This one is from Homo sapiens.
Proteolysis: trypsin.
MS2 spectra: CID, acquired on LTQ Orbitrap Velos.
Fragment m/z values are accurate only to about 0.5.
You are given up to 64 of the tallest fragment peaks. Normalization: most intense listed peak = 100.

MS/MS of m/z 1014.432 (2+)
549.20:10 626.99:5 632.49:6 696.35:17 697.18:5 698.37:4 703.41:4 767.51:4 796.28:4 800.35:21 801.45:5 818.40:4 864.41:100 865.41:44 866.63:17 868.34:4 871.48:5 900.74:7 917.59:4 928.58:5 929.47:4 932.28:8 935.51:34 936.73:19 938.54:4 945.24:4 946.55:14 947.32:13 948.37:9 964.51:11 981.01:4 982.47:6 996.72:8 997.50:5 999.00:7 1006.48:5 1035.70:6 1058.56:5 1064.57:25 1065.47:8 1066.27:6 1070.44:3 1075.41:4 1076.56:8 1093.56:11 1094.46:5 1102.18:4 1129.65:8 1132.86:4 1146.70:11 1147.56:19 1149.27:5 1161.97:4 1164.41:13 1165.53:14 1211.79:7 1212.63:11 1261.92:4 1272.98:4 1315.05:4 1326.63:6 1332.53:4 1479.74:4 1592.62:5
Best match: EAEDEENFEAPAFLNM[+15.9949]R 99%
Chemical formula: C86H126N22O33S | Theoretical neutral mass: 2026.8578 Da | Backbone bonds with an ion: 9 of 16 | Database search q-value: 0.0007 | Organism: Homo sapiens
Assignments: [(549.20, "y4"), (696.35, "y5"), (697.18, "y5 isotope"), (703.41, "b6"), (767.51, "y6"), (800.35, "b7-NH3"), (801.45, "b7-NH3 isotope"), (864.41, "y7"), (865.41, "y7 isotope"), (935.51, "y8"), (946.55, "b8-H2O"), (964.51, "b8"), (1064.57, "y9"), (1065.47, "y9 isotope"), (1075.41, "b9-H2O"), (1093.56, "b9"), (1094.46, "b9 isotope"), (1147.56, "b10-NH3"), (1164.41, "b10"), (1211.79, "y10"), (1332.53, "b12"), (1479.74, "b13"), (1592.62, "b14")]